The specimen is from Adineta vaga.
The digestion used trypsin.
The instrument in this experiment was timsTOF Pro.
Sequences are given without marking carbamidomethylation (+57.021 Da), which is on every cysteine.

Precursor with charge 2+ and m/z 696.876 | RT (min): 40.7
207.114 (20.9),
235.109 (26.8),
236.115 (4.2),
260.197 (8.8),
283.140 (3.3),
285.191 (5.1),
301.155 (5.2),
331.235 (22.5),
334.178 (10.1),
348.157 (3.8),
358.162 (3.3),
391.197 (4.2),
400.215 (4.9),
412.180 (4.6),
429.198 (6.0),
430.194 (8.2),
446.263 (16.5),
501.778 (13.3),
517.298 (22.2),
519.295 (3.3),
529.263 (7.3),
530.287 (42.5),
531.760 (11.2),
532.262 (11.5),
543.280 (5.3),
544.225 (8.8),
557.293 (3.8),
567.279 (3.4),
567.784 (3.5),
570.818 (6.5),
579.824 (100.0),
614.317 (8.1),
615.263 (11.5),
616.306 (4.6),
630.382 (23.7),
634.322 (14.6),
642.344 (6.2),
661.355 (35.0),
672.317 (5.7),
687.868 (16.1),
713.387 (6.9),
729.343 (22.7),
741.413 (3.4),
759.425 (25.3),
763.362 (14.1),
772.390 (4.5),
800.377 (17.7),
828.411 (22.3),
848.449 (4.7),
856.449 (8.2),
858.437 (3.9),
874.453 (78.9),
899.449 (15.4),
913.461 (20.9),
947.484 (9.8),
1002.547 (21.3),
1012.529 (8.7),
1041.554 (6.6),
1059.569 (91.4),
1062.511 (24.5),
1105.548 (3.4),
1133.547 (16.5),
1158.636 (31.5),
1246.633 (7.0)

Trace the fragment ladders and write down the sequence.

From precursor m/z 696.876 and charge 2+, the neutral mass comes to 1391.737 Da.

In the y series, reading runs from the C-terminus and begins at water plus a proton (19.018):
y2 260.197: +241.179 = a gap consistent with K + L/I
y3 331.235: +71.038 = A
y4 446.263: +115.028 = D
y5 517.298: +71.035 = A
y6 630.382: +113.084 = L/I
y7 759.425: +129.043 = E
y8 874.453: +115.028 = D
y9 1002.547: +128.094 = K
y10 1059.569: +57.022 = G
y11 1158.636: +99.067 = V
Spacing between the final y ion and MH+: 234.11 = a gap consistent with A + Y, or F + S, or H + P

Beginning at a proton (1.007), read the b ions from the N-terminus:
b2 235.109: +234.102 = a gap consistent with A + Y, or F + S, or H + P
b3 334.178: +99.069 = V
b4 391.197: +57.019 = G
b5 519.295: +128.098 = K
b6 634.322: +115.027 = D
b7 763.362: +129.040 = E
b9 947.484: +184.122 = a gap consistent with A + L/I
b10 1062.511: +115.027 = D
b11 1133.547: +71.036 = A
b12 1246.633: +113.086 = L/I
Gap from the last b ion to MH+ - H2O: 128.10 = K

These singly charged ions give only part of the sequence: [234.102]VGKDELADALK. Leu and Ile weigh the same, so both are written L.

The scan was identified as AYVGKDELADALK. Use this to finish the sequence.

- AY: calculated 234.100, observed 234.102
Total: 1391.730 Da calculated, 1391.737 Da from the precursor.

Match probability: 99%
Peak labels:
a2: 207.11
b2: 235.11
y2: 260.20
internal VGK: 285.19
y3: 331.24
b3: 334.18
internal DEL: 358.16
b4: 391.20
internal DELA: 429.20
internal GKDE: 430.19
y4: 446.26
y9 2+: 501.78
y5: 517.30
b5: 519.30
y10 2+: 530.29
b10 2+: 531.76
b10 2+ isotope: 532.26
b11 2+: 567.28
b11 2+ isotope: 567.78
y11-H2O 2+: 570.82
y11 2+: 579.82
b6-H2O: 616.31
y6: 630.38
b6: 634.32
y12 2+: 661.36
precursor-H2O 2+: 687.87
y7-H2O: 741.41
y7: 759.43
b7: 763.36
y8-H2O: 856.45
b8-H2O: 858.44
y8: 874.45
b9: 947.48
y9: 1002.55
y10-H2O: 1041.55
y10: 1059.57
b10: 1062.51
a11: 1105.55
b11: 1133.55
y11: 1158.64
b12: 1246.63